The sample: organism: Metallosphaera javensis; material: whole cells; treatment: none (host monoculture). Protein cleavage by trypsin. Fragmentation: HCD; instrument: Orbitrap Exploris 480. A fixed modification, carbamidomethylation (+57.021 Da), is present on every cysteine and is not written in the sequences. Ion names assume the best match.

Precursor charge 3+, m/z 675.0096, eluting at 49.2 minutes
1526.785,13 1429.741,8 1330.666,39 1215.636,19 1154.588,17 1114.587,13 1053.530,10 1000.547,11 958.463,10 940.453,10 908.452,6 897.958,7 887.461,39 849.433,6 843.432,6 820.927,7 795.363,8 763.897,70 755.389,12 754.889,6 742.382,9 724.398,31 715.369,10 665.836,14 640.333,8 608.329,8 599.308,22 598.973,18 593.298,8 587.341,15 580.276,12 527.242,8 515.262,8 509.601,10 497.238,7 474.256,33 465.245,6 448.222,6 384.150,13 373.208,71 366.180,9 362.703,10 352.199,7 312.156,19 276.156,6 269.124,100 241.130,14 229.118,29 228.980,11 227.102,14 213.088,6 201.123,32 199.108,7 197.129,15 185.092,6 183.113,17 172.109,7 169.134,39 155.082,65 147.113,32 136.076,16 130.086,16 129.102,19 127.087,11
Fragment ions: [(147.113, "y1"), (276.156, "y2"), (373.208, "y3"), (474.256, "y4"), (587.341, "y5"), (724.398, "y6"), (362.703, "y6++"), (887.461, "y7"), (1000.547, "y8"), (1114.587, "y9"), (1215.636, "y10"), (608.329, "y10++"), (1330.666, "y11"), (665.836, "y11++"), (1429.741, "y12"), (715.369, "y12++"), (1526.785, "y13"), (763.897, "y13++"), (820.927, "y14++"), (849.433, "y15++"), (897.958, "y16++"), (598.973, "y16+++"), (229.118, "b2"), (497.238, "b5"), (129.102, "y1-H2O"), (130.086, "y1-NH3"), (754.889, "y13-H2O++"), (755.389, "y13-NH3++"), (201.123, "a2"), (127.087, "internal PG-CO"), (155.082, "internal PG"), (169.134, "internal PV-CO"), (185.092, "internal DP-CO"), (197.129, "internal PV"), (199.108, "internal TP"), (213.088, "internal DP"), (227.102, "internal PE"), (269.124, "internal PGN"), (312.156, "internal PVD"), (352.199, "internal HLT"), (366.180, "internal PGNP"), (384.150, "internal DPGN"), (465.245, "internal PGNPV"), (515.262, "internal YHLT"), (580.276, "internal PGNPVD"), (640.333, "internal PVDTNI"), (136.076, "imm Y"), (599.308, "y16+++ isotope")]
Sequence: IDPGNPVDTNIYHLTPEK (prob. 0.99)
PTMs: none
Calculated monoisotopic mass: 2022.0058 Da
Precursor mass error: +0.6 ppm
Cleavages seen: 16 of 17
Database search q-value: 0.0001
Measured neutral mass: 2022.007 Da
Residues the ladder does not order: I1-D2